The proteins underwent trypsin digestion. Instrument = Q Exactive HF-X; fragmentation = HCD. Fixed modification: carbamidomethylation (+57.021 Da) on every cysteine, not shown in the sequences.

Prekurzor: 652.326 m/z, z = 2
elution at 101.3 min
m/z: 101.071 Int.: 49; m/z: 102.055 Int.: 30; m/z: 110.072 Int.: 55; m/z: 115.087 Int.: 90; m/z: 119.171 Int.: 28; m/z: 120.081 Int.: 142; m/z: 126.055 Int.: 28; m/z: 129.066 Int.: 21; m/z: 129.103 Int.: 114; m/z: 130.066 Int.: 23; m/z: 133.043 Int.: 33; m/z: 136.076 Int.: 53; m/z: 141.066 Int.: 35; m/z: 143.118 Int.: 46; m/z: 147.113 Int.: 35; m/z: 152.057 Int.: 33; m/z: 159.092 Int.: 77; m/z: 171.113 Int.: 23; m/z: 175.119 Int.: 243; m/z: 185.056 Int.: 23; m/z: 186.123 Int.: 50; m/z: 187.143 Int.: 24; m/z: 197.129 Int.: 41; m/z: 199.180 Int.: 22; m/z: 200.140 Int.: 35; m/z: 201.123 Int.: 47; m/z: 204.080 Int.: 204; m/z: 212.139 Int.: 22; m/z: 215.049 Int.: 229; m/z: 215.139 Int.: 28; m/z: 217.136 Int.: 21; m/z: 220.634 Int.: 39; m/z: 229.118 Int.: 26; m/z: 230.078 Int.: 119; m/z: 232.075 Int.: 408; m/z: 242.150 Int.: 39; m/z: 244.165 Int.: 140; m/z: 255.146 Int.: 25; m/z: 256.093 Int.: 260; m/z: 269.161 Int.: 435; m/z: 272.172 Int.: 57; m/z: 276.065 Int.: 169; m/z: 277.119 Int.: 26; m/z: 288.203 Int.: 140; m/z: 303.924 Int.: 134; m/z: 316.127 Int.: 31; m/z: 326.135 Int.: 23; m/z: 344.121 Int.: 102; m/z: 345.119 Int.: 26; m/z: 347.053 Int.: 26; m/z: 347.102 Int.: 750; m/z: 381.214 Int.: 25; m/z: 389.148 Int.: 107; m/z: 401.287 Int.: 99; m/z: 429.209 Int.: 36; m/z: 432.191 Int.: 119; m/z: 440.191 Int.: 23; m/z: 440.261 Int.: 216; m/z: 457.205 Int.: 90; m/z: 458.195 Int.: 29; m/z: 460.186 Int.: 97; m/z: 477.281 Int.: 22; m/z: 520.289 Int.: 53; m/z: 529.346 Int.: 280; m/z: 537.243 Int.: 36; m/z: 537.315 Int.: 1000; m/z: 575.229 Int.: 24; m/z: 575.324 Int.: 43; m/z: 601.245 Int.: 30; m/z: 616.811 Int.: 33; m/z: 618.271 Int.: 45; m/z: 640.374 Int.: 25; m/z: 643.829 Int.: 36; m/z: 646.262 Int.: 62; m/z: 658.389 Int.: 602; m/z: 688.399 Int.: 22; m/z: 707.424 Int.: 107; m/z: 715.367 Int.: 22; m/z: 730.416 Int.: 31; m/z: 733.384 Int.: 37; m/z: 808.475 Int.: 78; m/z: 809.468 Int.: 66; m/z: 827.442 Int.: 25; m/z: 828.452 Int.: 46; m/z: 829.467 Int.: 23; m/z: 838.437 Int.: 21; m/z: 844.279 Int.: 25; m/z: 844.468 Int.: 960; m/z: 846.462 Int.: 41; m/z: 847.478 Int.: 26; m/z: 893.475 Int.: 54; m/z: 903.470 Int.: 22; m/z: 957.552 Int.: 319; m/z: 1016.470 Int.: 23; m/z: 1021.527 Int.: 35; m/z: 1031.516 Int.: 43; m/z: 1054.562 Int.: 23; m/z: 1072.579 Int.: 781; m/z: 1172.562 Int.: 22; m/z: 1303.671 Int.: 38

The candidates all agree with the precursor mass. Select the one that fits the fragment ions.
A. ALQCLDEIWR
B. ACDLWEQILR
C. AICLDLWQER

ACDLWEQILR, option B. b and y ions matched: 2 for A, 13 for B and 2 for C.

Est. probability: 0.99
Fragment ions:
101.071,imm Q
102.055,imm E
133.043,imm C(cam)
159.092,imm W
175.119,y1
201.123,internal DL-28
204.080,a2
229.118,internal DL
232.075,b2
242.150,internal QI
276.065,internal CD
288.203,y2
316.127,internal WE
347.102,b3
389.148,internal CDL
401.287,y3
432.191,a4
460.186,b4
529.346,y4
575.229,internal CDLW
616.811,y9(2+)
618.271,a5
640.374,y5-18
646.262,b5
658.389,y5
827.442,y6-17
844.468,y6
957.552,y7
1054.562,y8-18
1072.579,y8